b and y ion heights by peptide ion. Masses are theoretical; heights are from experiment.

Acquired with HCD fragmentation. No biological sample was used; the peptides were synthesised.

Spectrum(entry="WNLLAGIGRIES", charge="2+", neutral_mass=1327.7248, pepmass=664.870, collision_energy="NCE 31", peaks=[(106.050,20,"y1"),(301.130,730,"b2"),(348.177,10,"y3"),(414.214,490,"b3"),(491.285,10,"b9(2+)"),(504.278,40,"y4"),(527.298,60,"b4"),(561.299,250,"y5"),(598.335,50,"b5"),(612.348,20,"b11(2+)"),(655.356,20,"b6"),(674.383,80,"y6"),(731.405,710,"y7"),(802.442,1000,"y8"),(915.526,520,"y9"),(981.563,30,"b9"),(1028.610,330,"y10"),(1094.647,20,"b10"),(1142.653,90,"y11")])

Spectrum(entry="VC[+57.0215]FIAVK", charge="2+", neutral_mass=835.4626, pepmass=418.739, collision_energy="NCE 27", peaks=[(147.113,180,"y1"),(246.181,120,"y2"),(260.106,350,"b2"),(317.218,220,"y3"),(369.204,130,"y6(2+)"),(407.175,60,"b3"),(430.302,150,"y4"),(520.259,20,"b4"),(577.371,950,"y5"),(591.296,80,"b5"),(737.401,1000,"y6")])

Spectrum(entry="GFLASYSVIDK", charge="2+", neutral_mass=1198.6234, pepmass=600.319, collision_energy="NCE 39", peaks=[(147.113,320,"y1"),(205.097,1000,"b2"),(262.140,810,"y2"),(318.181,470,"b3"),(375.224,810,"y3"),(389.218,60,"b4"),(474.292,250,"y4"),(476.250,20,"b5"),(561.324,390,"y5"),(724.388,210,"y6"),(811.420,450,"y7"),(882.457,450,"y8"),(995.541,110,"y9")])

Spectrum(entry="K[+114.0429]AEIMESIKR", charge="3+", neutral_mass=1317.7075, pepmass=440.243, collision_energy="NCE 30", peaks=[(175.119,280,"y1"),(208.653,30,"y3(2+)"),(252.169,360,"y4(2+)"),(303.214,290,"y2"),(314.182,130,"b2"),(316.690,70,"y5(2+)"),(382.210,320,"y6(2+)"),(416.298,240,"y3"),(438.752,310,"y7(2+)"),(443.225,290,"b3"),(503.273,420,"y8(2+)"),(503.330,710,"y4"),(538.792,720,"y9(2+)"),(556.309,360,"b4"),(632.373,1000,"y5"),(687.349,130,"b5"),(763.413,760,"y6"),(816.392,40,"b6"),(876.497,230,"y7"),(903.424,20,"b7"),(1005.540,110,"y8"),(1076.577,110,"y9")])

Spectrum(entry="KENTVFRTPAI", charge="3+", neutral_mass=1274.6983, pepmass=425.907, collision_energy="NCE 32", peaks=[(132.102,1000,"y1"),(203.139,30,"y2"),(258.145,50,"b2"),(300.192,40,"y3"),(372.188,40,"b3"),(473.235,220,"b4"),(488.764,140,"b8(2+)"),(537.291,40,"b9(2+)"),(557.341,40,"y5"),(572.809,160,"b10(2+)"),(574.309,50,"y10(2+)"),(704.409,390,"y6"),(719.372,230,"b6")])

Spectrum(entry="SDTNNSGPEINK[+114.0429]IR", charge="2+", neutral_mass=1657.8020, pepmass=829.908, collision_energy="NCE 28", peaks=[(175.119,190,"y1"),(203.066,60,"b2"),(288.203,130,"y2"),(304.114,60,"b3"),(418.157,50,"b4"),(492.285,70,"y7(2+)"),(520.796,40,"y8(2+)"),(530.341,130,"y3"),(532.200,130,"b5"),(564.312,30,"y9(2+)"),(619.232,140,"b6"),(621.333,50,"y10(2+)"),(644.384,420,"y4"),(676.253,30,"b7"),(678.355,70,"y11(2+)"),(728.879,100,"y12(2+)"),(757.468,200,"y5"),(886.510,50,"y6"),(902.349,30,"b9"),(983.563,740,"y7"),(1015.433,30,"b10"),(1040.585,1000,"y8"),(1127.617,590,"y9"),(1241.660,230,"y10"),(1355.703,50,"y11"),(1371.614,20,"b12"),(1484.698,30,"b13")])

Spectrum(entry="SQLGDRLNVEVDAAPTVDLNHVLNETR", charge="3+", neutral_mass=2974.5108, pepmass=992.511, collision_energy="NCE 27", peaks=[(175.119,64,"y1"),(216.098,170,"b2"),(276.167,234,"y2"),(329.182,43,"b3"),(405.209,43,"y3"),(434.735,106,"y7(2+)"),(491.757,64,"y8(2+)"),(492.267,64,"b9(2+)"),(519.252,128,"y4"),(548.299,106,"y9(2+)"),(556.788,192,"b10(2+)"),(605.812,64,"y10(2+)"),(606.323,106,"b11(2+)"),(632.336,255,"y5"),(655.347,85,"y11(2+)"),(663.836,426,"b12(2+)"),(699.355,234,"b13(2+)"),(731.405,170,"y6"),(734.873,85,"b14(2+)"),(754.397,1000,"y13(2+)"),(770.416,21,"b7"),(789.915,149,"y14(2+)"),(825.434,128,"y15(2+)"),(868.464,170,"y7"),(882.947,21,"y16(2+)"),(883.458,43,"b17(2+)"),(884.458,64,"b8"),(982.506,213,"y8"),(983.527,234,"b9"),(997.513,21,"b19(2+)"),(1095.591,128,"y9"),(1112.569,170,"b10"),(1123.064,64,"b21(2+)"),(1172.598,64,"b22(2+)"),(1210.617,192,"y10"),(1211.638,170,"b11"),(1229.140,21,"b23(2+)"),(1309.686,64,"y11"),(1326.665,149,"b12"),(1350.683,43,"b25(2+)"),(1397.702,85,"b13"),(1410.734,64,"y12"),(1468.739,447,"b14"),(1507.786,489,"y13"),(1578.823,21,"y14")])

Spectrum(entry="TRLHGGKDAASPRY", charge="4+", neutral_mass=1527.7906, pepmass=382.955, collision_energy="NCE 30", peaks=[(182.081,20,"y1"),(186.124,30,"b3(2+)"),(218.121,200,"y3(2+)"),(254.653,200,"b4(2+)"),(258.156,110,"b2"),(261.637,50,"y4(2+)"),(283.164,120,"b5(2+)"),(289.159,100,"b8(3+)"),(303.159,20,"y8(3+)"),(311.675,30,"b6(2+)"),(312.839,150,"b9(3+)"),(336.518,50,"b10(3+)"),(338.182,110,"y2"),(365.528,30,"b11(3+)"),(371.240,70,"b3"),(375.722,120,"b7(2+)"),(386.860,10,"y11(3+)"),(433.236,260,"b8(2+)"),(435.235,1000,"y3"),(454.235,70,"y8(2+)"),(468.754,210,"b9(2+)"),(482.746,20,"y9(2+)"),(504.273,70,"b10(2+)"),(508.299,120,"b4"),(511.257,50,"y10(2+)"),(522.267,680,"y4"),(547.789,10,"b11(2+)"),(565.320,30,"b5"),(593.304,190,"y5"),(622.342,40,"b6"),(664.341,50,"y6"),(779.368,50,"y7")])

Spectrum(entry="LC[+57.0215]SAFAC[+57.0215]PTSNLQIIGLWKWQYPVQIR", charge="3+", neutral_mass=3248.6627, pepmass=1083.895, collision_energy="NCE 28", peaks=[(175.119,79,"y1"),(274.122,355,"b2"),(288.203,26,"y2"),(361.154,145,"b3"),(416.262,26,"y3"),(432.191,158,"b4"),(579.260,118,"b5"),(609.343,13,"y9(2+)"),(612.383,184,"y5"),(650.297,145,"b6"),(702.383,13,"y10(2+)"),(775.446,118,"y6"),(787.436,66,"y12(2+)"),(810.327,105,"b7"),(843.978,39,"y13(2+)"),(900.520,26,"y14(2+)"),(903.505,105,"y7"),(964.549,39,"y15(2+)"),(1021.091,26,"y16(2+)"),(1078.112,26,"y17(2+)"),(1089.584,184,"y8"),(1121.628,39,"y18(2+)"),(1172.152,26,"y19(2+)"),(1217.679,79,"y9"),(1220.679,1000,"y20(2+)"),(1300.694,460,"y21(2+)"),(1336.213,368,"y22(2+)"),(1403.758,105,"y10"),(1409.747,184,"y23(2+)"),(1445.265,53,"y24(2+)"),(1488.781,132,"y25(2+)"),(1516.842,13,"y11"),(1573.864,118,"y12"),(1686.948,53,"y13"),(1800.032,26,"y14"),(1928.090,13,"y15")])

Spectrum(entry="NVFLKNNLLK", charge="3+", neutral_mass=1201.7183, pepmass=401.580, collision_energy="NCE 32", peaks=[(147.113,1000,"y1"),(187.144,30,"y3(2+)"),(214.119,220,"b2"),(244.166,20,"y4(2+)"),(260.197,530,"y2"),(301.187,20,"y5(2+)"),(361.187,30,"b3"),(365.235,300,"y6(2+)"),(373.281,140,"y3"),(421.777,460,"y7(2+)"),(487.324,150,"y4"),(495.311,310,"y8(2+)"),(544.845,20,"y9(2+)"),(601.367,600,"y5"),(602.366,180,"b5"),(729.462,710,"y6"),(842.546,210,"y7")])

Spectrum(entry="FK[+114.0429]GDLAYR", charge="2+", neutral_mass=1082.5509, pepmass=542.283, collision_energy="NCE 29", peaks=[(175.119,50,"y1"),(338.182,40,"y2"),(390.214,70,"b2"),(409.219,60,"y3"),(468.749,190,"y7(2+)"),(522.303,150,"y4"),(562.262,10,"b4"),(637.330,50,"y5"),(694.352,1000,"y6"),(746.383,20,"b6"),(936.490,90,"y7")])

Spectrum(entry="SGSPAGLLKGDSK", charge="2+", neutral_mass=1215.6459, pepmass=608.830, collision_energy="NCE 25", peaks=[(145.061,30,"b2"),(147.113,40,"y1"),(232.093,90,"b3"),(234.145,440,"y2"),(329.146,10,"b4"),(400.183,40,"b5"),(406.193,70,"y4"),(457.204,20,"b6"),(493.287,1000,"y10(2+)"),(534.288,50,"y5"),(536.803,230,"y11(2+)"),(565.314,40,"y12(2+)"),(570.288,30,"b7"),(647.372,90,"y6"),(683.372,30,"b8"),(760.456,30,"y7"),(811.467,20,"b9"),(817.478,150,"y8"),(888.515,60,"y9"),(983.516,310,"b11"),(985.568,160,"y10"),(1070.548,30,"b12")])

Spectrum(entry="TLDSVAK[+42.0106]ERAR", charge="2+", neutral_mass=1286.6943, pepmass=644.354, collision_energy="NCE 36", peaks=[(175.119,430,"y1"),(215.139,280,"b2"),(246.156,70,"y2"),(330.166,80,"b3"),(386.725,50,"y6(2+)"),(479.775,1000,"y8(2+)"),(537.289,70,"y9(2+)"),(593.831,70,"y10(2+)"),(772.442,80,"y6"),(871.511,50,"y7"),(958.543,40,"y8"),(1042.553,50,"b9"),(1073.570,130,"y9")])